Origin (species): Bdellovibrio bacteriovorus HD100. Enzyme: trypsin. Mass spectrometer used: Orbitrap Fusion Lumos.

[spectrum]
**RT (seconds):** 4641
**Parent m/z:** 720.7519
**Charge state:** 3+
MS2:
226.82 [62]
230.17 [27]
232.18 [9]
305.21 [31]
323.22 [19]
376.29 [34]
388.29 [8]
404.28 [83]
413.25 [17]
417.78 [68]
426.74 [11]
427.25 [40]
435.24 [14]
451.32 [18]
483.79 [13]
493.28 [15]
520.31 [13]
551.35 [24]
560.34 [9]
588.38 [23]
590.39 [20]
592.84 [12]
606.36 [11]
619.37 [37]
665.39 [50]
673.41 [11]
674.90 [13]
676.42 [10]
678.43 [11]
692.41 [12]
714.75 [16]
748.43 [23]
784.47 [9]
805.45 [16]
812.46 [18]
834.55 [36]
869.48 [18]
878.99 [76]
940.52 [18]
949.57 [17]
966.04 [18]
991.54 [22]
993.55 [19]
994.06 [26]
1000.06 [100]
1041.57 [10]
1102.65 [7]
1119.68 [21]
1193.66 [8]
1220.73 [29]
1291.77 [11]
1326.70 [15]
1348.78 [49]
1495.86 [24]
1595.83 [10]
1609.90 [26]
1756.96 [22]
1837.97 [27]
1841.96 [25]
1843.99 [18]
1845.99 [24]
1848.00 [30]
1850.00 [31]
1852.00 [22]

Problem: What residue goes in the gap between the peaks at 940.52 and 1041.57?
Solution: With a residue mass of 101.05, threonine (T) matches the gap of 101.05.

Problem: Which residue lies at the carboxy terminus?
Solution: R = arginine.

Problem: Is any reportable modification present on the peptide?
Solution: Yes, it bears a TMTpro tag on the N-terminus and a TMTpro tag on K13.

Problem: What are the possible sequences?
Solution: {"(+304.21)-VFNFGATGIDNIK(+304.21)R": 0.99}

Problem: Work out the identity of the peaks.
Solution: 834.55 -> y4, 417.78 -> y4++, 949.57 -> y5, 1119.68 -> y7, 560.34 -> y7++, 1220.73 -> y8, 1291.77 -> y9, 1348.78 -> y10, 674.90 -> y10++, 1495.86 -> y11, 748.43 -> y11++, 1609.90 -> y12, 805.45 -> y12++, 1756.96 -> y13, 878.99 -> y13++, 404.28 -> b1, 551.35 -> b2, 665.39 -> b3, 812.46 -> b4, 869.48 -> b5, 940.52 -> b6, 1041.57 -> b7, 1326.70 -> b10, 590.39 -> y2-NH3, 1102.65 -> y7-NH3, 1193.66 -> b9-H2O, 376.29 -> a1, 784.47 -> a4, 714.75 -> prec-H2O+++, 305.21 -> tag ion

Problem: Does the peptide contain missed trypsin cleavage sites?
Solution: Yes, 1: after K13.

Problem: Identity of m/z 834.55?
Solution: The signal at m/z 834.55 is annotated y4: the last 4 residues (NIKR), charge 1+.

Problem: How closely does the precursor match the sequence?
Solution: The calculated m/z equals 720.7522; accordingly, the error equals -0.4 ppm.